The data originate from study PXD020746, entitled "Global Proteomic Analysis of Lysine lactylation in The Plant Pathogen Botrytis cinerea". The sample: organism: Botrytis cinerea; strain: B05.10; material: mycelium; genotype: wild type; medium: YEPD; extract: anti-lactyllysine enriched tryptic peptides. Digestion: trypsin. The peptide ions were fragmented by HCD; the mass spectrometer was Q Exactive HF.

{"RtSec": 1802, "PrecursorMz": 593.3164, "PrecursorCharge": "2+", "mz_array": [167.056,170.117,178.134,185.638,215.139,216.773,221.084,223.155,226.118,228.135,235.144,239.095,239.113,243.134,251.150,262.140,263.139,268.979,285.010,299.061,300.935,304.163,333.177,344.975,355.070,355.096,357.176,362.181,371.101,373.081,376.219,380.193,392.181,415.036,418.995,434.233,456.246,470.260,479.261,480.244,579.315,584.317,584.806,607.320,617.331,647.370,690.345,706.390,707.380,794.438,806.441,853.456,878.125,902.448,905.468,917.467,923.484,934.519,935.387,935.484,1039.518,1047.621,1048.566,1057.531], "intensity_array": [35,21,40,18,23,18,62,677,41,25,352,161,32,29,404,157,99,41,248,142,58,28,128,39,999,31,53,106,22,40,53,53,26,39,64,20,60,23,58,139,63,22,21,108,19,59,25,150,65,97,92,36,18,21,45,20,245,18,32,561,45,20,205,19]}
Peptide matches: {"HIEVQVFADK": "very strong, 99%"}
Modified residues: none | Mass error: -0.6 ppm | Share of listed intensity explained: 50% | Observed mass: 1184.618 Da | Order taken from the database: none
What each peak is:
m/z 223.155: a2
m/z 935.484: y8
m/z 251.150: b2
m/z 1048.566: y9
m/z 262.140: y2
m/z 706.390: b6
m/z 480.244: y4
m/z 333.177: y3
m/z 607.320: b5
m/z 362.181: b3-H2O
m/z 806.441: y7
m/z 579.315: y5
m/z 456.246: int(EVQV)
m/z 479.261: b4
m/z 357.176: int(EVQ)
m/z 380.193: b3
m/z 1039.518: b9
m/z 853.456: b7
m/z 243.134: int(IE)
m/z 304.163: b5^2+
m/z 228.135: int(VQ)
m/z 690.345: y6-NH3
m/z 470.260: int(IEVQ)
m/z 215.139: int(IE-CO)
m/z 584.317: precursor-H2O^2+
m/z 584.806: precursor-NH3^2+
m/z 917.467: y8-H2O